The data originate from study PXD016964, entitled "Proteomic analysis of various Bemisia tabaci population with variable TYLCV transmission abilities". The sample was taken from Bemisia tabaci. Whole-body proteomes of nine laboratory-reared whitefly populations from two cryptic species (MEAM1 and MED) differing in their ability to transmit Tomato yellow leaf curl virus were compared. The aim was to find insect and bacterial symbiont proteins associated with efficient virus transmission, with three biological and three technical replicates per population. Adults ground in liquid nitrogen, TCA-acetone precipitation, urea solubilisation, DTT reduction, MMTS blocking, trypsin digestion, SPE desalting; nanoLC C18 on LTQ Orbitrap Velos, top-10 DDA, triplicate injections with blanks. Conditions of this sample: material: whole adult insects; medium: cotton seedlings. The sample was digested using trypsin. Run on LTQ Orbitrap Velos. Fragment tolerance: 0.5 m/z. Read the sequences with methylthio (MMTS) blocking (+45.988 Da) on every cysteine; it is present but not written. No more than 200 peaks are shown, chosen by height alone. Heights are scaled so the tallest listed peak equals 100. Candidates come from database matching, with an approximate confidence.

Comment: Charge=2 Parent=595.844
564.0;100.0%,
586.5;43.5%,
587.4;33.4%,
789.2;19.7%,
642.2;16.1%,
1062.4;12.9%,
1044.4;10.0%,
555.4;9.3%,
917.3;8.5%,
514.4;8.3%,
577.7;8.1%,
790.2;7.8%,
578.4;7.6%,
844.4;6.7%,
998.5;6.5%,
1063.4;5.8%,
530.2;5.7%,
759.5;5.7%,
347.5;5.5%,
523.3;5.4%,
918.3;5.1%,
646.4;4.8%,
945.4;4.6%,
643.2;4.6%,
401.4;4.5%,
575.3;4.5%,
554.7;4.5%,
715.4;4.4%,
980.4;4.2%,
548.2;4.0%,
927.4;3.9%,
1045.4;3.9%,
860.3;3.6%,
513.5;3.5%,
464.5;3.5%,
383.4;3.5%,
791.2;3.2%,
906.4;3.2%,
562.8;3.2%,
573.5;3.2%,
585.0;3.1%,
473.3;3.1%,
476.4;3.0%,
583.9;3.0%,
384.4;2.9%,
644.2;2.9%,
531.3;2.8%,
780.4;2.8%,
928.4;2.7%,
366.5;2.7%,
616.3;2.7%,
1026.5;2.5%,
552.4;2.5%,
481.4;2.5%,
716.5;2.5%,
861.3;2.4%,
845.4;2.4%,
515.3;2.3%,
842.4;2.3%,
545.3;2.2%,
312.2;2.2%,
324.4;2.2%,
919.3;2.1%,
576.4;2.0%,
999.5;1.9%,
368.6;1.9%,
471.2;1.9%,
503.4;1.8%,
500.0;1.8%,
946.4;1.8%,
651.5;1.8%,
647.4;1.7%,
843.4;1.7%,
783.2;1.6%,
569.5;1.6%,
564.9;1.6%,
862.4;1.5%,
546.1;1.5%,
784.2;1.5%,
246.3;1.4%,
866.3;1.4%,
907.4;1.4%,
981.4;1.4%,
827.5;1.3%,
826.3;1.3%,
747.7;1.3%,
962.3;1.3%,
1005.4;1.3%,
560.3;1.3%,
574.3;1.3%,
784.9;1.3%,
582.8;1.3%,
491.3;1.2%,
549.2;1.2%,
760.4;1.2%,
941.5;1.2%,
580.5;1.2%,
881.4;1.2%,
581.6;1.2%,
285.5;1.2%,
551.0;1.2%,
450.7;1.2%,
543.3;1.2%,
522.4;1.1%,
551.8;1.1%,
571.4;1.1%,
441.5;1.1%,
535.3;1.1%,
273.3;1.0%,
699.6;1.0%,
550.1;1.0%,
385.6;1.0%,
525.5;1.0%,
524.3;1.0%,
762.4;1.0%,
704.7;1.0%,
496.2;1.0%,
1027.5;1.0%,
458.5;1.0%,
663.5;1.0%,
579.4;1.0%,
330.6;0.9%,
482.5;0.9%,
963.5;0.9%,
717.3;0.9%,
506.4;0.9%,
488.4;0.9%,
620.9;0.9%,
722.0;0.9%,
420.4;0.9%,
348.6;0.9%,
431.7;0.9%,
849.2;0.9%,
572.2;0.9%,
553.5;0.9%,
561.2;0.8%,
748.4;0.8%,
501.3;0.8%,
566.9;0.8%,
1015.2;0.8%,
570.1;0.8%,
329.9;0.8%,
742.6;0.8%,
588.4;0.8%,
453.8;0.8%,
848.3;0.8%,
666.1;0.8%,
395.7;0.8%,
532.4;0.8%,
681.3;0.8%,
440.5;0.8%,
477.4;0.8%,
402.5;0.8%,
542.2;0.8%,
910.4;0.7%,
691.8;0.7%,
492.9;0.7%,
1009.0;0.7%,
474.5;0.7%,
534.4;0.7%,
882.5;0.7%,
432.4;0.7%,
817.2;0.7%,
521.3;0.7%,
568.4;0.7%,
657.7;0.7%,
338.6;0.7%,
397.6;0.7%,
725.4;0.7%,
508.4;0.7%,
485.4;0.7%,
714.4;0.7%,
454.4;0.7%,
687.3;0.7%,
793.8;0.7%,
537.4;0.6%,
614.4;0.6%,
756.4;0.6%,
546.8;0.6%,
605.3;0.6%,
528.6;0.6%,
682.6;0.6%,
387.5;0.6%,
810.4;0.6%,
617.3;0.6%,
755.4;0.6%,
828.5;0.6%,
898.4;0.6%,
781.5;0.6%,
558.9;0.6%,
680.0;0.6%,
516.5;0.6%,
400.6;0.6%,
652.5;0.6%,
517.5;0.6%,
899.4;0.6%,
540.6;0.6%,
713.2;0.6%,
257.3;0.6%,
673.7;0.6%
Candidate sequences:
#1 KGVM(ox)LAVETVK (confidence 0.99)
Elemental formula: C52H95N13O16S
Calculated mass: 1189.6740 Da
Intensity explained: 23%
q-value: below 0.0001
From protein: Heat shock protein 60 (BEMITA_LOCUS8461, A0A7S5HG04)
Protein's organism: Bemisia tabaci
Order taken from the database: G2-V3
What each peak is: 586.5: precursor-H2O++, 1062.4: y10, 1044.4: b10, 844.4: b8, 1063.4: y10 iso1, 759.5: y7, 646.4: y6, 945.4: b9, 575.3: y5, 715.4: b7, 927.4: b9-H2O, 1045.4: b10 iso1, 906.4: y8, 476.4: y4, 616.3: b6, 1026.5: b10-H2O, 716.5: b7 iso1, 845.4: b8 iso1, 545.3: b5, 576.4: y5 iso1, 946.4: b9 iso1, 647.4: y6 iso1, 907.4: y8 iso1, 760.4: y7 iso1, 1027.5: b10-H2O iso1, 477.4: y4 iso1, 617.3: b6 iso1